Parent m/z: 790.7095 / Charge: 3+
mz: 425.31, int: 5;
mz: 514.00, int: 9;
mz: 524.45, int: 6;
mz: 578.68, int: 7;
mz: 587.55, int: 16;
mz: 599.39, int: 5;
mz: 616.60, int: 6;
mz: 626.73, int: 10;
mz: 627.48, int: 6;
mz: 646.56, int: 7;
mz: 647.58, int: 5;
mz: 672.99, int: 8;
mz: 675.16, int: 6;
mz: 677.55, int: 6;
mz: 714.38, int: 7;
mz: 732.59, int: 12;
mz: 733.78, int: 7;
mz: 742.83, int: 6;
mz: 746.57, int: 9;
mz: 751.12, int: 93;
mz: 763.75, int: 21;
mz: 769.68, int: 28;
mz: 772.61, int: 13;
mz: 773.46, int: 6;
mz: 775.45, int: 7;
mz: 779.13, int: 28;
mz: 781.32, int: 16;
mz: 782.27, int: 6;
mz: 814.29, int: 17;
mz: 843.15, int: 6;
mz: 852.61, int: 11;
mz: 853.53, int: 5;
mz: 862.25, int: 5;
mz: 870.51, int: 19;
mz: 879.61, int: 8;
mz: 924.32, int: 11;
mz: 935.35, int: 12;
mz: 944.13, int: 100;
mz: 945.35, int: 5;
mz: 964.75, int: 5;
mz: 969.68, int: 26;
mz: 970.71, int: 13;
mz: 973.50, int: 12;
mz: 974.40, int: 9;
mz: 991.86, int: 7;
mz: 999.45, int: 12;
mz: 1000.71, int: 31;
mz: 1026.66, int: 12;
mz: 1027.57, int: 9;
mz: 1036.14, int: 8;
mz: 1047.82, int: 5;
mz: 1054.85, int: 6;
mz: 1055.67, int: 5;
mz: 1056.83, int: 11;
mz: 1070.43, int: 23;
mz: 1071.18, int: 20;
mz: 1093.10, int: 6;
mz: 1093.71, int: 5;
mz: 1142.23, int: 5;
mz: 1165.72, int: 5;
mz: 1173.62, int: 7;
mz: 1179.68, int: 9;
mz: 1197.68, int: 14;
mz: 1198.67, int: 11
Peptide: HAIDQSNLM(ox)M(ox)PTFTGGIVYDK
Confidence in the match: 90%
Alternative assignments: none
PTMs: oxidation on M9 and oxidation on M10; Theoretical neutral mass: 2369.1032 Da; Explained intensity: 31%; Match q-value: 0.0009; Neutral mass: 2369.107 Da; Residues the ladder does not order: H1-L8, P11-T12, T14-I17, Y19-K21
Peak assignments: 425.31 (y3); 524.45 (y4); 852.61 (y8); 999.45 (y9); 1197.68 (y11); 599.39 (y11++); 672.99 (y12++); 746.57 (y13++); 879.61 (b8); 1026.66 (b9); 514.00 (b9++); 1173.62 (b10); 587.55 (b10++); 924.32 (b17++); 973.50 (b18++); 751.12 (b13-H2O++ or y7); 853.53 (y8 M+1); 1027.57 (b9 M+1); 1198.67 (y11 M+1)

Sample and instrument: The study's record names Bathymodiolus thermophilus and Bathymodiolus azoricus. Recorded for this sample: material: gill tissue. Digest: trypsin. The fragment scans are low resolution (about ±0.5 m/z).